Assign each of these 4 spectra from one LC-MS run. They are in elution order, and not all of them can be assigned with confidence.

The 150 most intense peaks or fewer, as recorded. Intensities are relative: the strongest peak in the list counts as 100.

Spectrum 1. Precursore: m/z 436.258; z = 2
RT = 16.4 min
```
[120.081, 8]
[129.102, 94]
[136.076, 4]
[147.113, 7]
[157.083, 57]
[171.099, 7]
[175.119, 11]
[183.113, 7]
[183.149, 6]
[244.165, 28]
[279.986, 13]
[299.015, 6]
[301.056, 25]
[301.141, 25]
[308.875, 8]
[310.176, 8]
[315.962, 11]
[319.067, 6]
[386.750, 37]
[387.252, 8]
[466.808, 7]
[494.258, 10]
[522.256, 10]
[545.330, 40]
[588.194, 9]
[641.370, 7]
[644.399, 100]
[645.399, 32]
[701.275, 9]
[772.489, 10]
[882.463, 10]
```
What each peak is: none
Sequence: unassigned
Neutral mass: 870.501 Da

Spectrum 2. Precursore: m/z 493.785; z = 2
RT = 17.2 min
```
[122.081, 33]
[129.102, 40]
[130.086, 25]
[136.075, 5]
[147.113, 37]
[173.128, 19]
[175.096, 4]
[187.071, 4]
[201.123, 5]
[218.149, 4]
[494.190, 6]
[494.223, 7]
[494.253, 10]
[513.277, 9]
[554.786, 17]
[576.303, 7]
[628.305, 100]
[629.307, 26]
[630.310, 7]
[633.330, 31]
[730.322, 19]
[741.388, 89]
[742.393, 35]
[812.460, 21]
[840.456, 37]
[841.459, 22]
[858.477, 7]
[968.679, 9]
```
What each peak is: y1 +K 147.113, b2 +DA 187.071, b5 +VRA 513.277, b6 +D 628.305, b7 +I 741.388, b8 +V 840.456, y1-H2O 129.102, y1-NH3 130.086, a8 812.460, b6 isotope 629.307, b6 2nd isotope 630.310, b7 isotope 742.393, b8 isotope 841.459
Sequence: DAVRADIVK - 0.90
Calculated mass: 985.5556 Da
Neutral mass: 985.555 Da

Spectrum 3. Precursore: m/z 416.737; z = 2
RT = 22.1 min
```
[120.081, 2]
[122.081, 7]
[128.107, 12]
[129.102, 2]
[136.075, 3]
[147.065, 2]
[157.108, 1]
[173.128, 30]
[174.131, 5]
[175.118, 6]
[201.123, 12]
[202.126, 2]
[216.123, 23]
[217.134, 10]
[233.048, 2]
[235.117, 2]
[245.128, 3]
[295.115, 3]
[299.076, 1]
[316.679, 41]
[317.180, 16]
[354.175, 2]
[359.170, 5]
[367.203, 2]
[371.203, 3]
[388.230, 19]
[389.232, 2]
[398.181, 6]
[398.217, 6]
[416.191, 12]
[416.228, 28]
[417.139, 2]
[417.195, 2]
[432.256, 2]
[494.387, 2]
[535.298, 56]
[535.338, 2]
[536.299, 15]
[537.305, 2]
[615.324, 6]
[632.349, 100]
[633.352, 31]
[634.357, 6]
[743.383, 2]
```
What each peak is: y1 +R 175.118, y3 +NV 388.230, y4 +F 535.298, y5 +P 632.349, y5(2+) 316.679, y6(2+) +T 367.203, b2 +VT 201.123, y1-H2O 157.108, y3-NH3 371.203, y5-NH3 615.324, a2 173.128, internal-PF-CO 217.134, internal-PF 245.128, internal-PFN 359.170, imm F 120.081, a2 isotope 174.131, b2 isotope 202.126, y5(2+) isotope 317.180, y3 isotope 389.232, y4 isotope 536.299, y4 2nd isotope 537.305, y5 isotope 633.352, y5 2nd isotope 634.357
Sequence: VTPFNVR - 0.95
Calculated mass: 831.4603 Da
Neutral mass: 831.459 Da

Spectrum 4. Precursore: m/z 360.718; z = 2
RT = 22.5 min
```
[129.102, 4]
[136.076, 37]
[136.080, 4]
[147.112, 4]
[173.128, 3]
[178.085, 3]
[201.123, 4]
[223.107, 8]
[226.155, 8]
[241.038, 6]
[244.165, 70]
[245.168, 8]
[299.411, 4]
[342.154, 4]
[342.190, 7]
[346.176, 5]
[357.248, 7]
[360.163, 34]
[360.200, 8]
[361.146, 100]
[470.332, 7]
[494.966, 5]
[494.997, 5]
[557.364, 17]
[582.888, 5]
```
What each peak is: none
Sequence: no peptide assigned
Neutral mass: 719.421 Da

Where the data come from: The sample derives from Spironucleus salmonicida. The digest was prepared with trypsin. These spectra were measured on Orbitrap Fusion Lumos.